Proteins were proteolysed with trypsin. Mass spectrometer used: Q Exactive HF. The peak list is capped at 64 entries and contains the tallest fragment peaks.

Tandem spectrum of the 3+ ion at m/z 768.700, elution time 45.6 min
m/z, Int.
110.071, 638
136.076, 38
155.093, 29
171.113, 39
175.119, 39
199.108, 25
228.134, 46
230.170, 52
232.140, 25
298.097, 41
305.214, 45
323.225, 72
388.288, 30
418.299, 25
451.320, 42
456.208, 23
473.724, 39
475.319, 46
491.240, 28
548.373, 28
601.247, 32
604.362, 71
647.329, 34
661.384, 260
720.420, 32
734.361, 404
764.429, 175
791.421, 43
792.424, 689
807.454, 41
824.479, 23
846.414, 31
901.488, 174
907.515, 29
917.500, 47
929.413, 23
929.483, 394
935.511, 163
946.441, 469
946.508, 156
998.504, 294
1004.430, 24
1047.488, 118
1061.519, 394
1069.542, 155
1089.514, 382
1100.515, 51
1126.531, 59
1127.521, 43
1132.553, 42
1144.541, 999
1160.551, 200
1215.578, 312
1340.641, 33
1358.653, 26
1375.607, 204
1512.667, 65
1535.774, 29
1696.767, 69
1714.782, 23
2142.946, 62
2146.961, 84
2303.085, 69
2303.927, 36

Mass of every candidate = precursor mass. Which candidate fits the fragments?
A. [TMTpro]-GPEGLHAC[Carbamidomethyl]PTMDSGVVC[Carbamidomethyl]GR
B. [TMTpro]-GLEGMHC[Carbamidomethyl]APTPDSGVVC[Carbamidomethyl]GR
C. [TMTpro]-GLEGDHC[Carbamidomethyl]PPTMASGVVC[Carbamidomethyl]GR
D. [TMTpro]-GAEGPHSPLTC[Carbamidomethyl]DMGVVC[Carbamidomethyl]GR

Option B. Count of matched b and y ions: 6 for A, 21 for B, 9 for C and 5 for D.

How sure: near certain
Labelled peaks: 1144.541 y11, 792.424 b5, 110.071 immonium H, 946.441 y9, 734.361 y7, 929.483 b6, 1061.519 a7, 1089.514 b7, 1215.578 y12, 661.384 b4, 1375.607 y13, 1160.551 b8, 764.429 a5, 901.488 a6, 1047.488 y10, 604.362 b3, 1696.767 b14-H2O, 1512.667 y14, 1126.531 y11-H2O, 475.319 b2, 305.214 cleaved tag, 1127.521 y11-NH3, 1132.553 a8, 298.097 internal HC[Carbamidomethyl], 175.119 y1, 473.724 y9++, 171.113 internal PT-CO, 647.329 y6, 1340.641 b10-H2O, 491.240 y4, 1358.653 b10, 199.108 internal PT, 232.140 y2, 1714.782 b14, 456.208 internal PDSGV, 929.413 y9-NH3